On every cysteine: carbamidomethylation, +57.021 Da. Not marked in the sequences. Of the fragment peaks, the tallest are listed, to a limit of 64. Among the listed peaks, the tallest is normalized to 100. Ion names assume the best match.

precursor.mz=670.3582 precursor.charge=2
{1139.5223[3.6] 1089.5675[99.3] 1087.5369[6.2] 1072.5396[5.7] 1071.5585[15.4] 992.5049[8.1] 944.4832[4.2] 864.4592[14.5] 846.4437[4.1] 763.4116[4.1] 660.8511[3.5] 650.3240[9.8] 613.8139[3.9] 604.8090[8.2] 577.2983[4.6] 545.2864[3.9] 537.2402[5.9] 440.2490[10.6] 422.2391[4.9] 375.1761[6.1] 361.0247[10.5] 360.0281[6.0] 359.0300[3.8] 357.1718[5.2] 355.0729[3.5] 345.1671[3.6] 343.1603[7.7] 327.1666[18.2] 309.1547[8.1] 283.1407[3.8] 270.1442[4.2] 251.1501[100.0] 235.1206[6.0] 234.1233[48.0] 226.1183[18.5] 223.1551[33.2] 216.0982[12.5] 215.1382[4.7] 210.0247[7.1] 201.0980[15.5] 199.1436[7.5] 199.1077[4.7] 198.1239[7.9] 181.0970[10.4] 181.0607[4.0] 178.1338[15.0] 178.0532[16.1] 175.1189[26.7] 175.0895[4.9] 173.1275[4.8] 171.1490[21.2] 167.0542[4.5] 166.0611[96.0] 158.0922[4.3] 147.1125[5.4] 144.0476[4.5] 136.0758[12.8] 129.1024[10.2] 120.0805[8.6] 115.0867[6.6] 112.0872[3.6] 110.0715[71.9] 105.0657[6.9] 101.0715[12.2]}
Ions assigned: y1 (175.1189), y4 (537.2402), y5 (650.3240), y6 (763.4116), y7 (864.4592), y8 (992.5049), y9 (1089.5675), y9(2+) (545.2864), y10(2+) (613.8139), b2 (251.1501), b5 (577.2983), y1-NH3 (158.0922), y2-H2O (375.1761), y7-H2O (846.4437), y9-H2O (1071.5585), y9-NH3 (1072.5396), y10-H2O(2+) (604.8090), a2 (223.1551), int(PQ-CO) (198.1239), int(TI) (215.1382), int(PQ) (226.1183), int(HP) (235.1206), int(PQT-H2O) (309.1547), int(PQT) (327.1666), int(PQTI) (440.2490), imm(Q) (101.0715), imm(H) (110.0715), imm(R-NH3) (112.0872)
Proposed sequence: IHPQTIISGW[Dioxidation]R (very likely)
Molecular formula: C60H94N18O17
Precursor error: -1.9 ppm
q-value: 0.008
From protein: T-complex protein 1 subunit beta (Cct2, P80314)
Residues: 121-131
Organism: Mus musculus
Neutral mass: 1338.702 Da
Residues whose order the peaks leave open: S8-W10

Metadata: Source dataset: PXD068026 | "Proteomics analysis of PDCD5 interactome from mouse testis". The sample derives from Mus musculus. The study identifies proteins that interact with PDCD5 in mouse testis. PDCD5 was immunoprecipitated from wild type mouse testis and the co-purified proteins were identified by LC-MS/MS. Sample details: material: testis; genotype: wild type; extract: PDCD5 immunoprecipitate. Protease used: trypsin. MS instrument: Q Exactive Plus. Fragment m/z values are singly charged equivalents where a charge could be assigned, and as recorded otherwise.